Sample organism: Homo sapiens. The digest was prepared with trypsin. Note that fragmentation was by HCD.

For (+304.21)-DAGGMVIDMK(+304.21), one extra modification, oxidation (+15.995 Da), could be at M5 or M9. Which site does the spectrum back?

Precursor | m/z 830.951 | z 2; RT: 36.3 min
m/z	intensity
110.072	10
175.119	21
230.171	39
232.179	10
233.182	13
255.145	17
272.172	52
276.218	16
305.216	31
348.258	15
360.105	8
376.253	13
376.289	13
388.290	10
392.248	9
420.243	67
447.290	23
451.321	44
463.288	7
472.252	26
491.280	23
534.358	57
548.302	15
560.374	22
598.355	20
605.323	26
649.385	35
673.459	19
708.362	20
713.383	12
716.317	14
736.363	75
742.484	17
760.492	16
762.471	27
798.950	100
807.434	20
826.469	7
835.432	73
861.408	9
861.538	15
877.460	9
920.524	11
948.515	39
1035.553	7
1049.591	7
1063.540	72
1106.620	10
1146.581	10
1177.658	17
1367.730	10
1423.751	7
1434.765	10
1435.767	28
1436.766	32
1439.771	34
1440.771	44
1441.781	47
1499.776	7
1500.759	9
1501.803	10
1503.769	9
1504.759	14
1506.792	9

The ion evidence from b5 at 736.363, b6 at 835.432 and b8 at 1063.540 matches a modified M9 and not a modification on M5. The residue carrying it is M9: (+304.21)-DAGGMVIDM(+15.99)K(+304.21).

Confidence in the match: secure
Peaks accounted for: 451.321 = y1; 598.355 = y2; 713.383 = y3; 826.469 = y4; 420.243 = b1; 491.280 = b2; 548.302 = b3; 605.323 = b4; 736.363 = b5; 835.432 = b6; 948.515 = b7; 1063.540 = b8; 534.358 = y2-CH4SO; 649.385 = y3-CH4SO; 762.471 = y4-CH4SO; 861.538 = y5-CH4SO; 1106.620 = y8-CH4SO; 1177.658 = y9-CH4SO; 1146.581 = b9-CH4SO; 392.248 = a1; 463.288 = a2; 807.434 = a6; 920.524 = a7; 1035.553 = a8; 798.950 = p-CH4SO++; 305.216 = whole tag